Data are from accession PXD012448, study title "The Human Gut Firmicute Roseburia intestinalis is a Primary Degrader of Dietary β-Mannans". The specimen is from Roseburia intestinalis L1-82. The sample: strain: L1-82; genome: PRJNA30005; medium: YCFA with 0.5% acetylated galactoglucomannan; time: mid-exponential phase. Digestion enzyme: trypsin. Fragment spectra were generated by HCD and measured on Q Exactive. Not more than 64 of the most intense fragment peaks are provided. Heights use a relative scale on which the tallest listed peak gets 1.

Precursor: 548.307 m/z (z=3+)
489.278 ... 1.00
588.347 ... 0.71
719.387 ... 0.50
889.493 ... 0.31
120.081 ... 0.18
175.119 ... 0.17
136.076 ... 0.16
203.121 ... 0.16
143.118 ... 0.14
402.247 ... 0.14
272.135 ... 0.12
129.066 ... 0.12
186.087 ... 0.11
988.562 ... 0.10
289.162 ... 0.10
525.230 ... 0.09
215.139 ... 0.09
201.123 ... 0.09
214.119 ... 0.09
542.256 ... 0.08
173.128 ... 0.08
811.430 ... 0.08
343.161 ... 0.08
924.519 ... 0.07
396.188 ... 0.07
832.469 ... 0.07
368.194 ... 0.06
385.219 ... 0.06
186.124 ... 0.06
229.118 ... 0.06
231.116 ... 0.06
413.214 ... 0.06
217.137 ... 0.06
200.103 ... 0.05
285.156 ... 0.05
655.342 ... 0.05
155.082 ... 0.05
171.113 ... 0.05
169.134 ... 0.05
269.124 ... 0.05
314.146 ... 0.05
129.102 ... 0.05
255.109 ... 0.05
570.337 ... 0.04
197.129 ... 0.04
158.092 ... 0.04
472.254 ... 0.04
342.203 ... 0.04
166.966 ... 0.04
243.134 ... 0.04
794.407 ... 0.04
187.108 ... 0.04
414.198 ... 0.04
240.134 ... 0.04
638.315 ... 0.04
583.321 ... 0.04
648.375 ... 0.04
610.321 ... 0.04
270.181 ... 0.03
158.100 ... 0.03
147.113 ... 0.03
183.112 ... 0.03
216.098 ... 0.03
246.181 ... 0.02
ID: GAANVEIVGLMVSLNR
Reliability: very high, 99%
Share of listed intensity explained: 84% | Observed mass: 1641.899 Da
What each peak is:
129.066 b2
143.118 int. GL-CO
158.092 y1-NH3
171.113 int. GL
173.128 int. SL-CO
175.119 y1
183.112 int. SL-H2O
186.087 int. AN
186.124 int. NV-CO
187.108 int. VS
200.103 b3
201.123 int. SL
203.121 int. MV-CO
214.119 int. NV
215.139 int. EI-CO
229.118 int. VE
231.116 int. MV
243.134 int. EI
270.181 int. IVG
272.135 y2-NH3
285.156 int. ANV
289.162 y2
314.146 b4
342.203 int. VEI
343.161 int. NVE
385.219 y3-NH3
396.188 b5-NH3
402.247 y3
413.214 b5
414.198 int. ANVE
472.254 y4-NH3
489.278 y4
525.230 b6-NH3
542.256 b6
570.337 y5-H2O
588.347 y5
638.315 b7-NH3
655.342 b7
719.387 y6
794.407 b9-NH3
811.430 b9
832.469 y7
889.493 y8
924.519 b10
988.562 y9